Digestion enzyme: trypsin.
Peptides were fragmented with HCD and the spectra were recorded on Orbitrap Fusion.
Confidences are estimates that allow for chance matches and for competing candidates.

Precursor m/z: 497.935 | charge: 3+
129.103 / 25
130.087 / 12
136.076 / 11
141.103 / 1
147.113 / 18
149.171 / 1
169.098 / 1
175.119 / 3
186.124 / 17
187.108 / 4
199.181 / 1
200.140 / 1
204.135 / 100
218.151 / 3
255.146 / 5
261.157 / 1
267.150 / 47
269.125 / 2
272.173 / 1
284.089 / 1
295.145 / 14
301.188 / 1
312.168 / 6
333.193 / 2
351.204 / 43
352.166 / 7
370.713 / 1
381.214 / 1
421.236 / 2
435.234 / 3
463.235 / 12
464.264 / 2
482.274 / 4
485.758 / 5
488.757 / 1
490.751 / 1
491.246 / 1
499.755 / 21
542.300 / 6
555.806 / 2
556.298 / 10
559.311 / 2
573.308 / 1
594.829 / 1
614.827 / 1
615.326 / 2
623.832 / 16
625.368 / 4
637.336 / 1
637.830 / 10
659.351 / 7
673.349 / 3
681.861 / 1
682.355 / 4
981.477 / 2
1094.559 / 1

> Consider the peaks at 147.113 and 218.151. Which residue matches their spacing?
The difference is 71.038, which corresponds to alanine (A), residue mass 71.037.

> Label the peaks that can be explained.
- 129.10: y(1)-H2O+
- 130.09: y(1)-NH3+
- 136.08: immonium Y
- 147.11: y(1)+
- 200.14: y(2)-H2O+
- 218.15: y(2)+
- 255.15: b(4)-H2O++
- 269.13: b(2)-NH3+
- 370.71: b(6)++
- 381.21: y(3)+
- 435.23: b(7)++
- 490.75: b(8)-H2O++
- 491.25: b(8)-NH3++
- 499.76: b(8)++
- 556.30: b(9)++
- 594.83: y(10)-H2O++
- 637.83: b(10)++
- 673.35: b(11)++
- 981.48: b(8)-NH3+
- 1094.56: b(9)-NH3+

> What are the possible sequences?
ERQLGREELYAK, probability 0.99

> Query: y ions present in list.
y1, y2 and y3.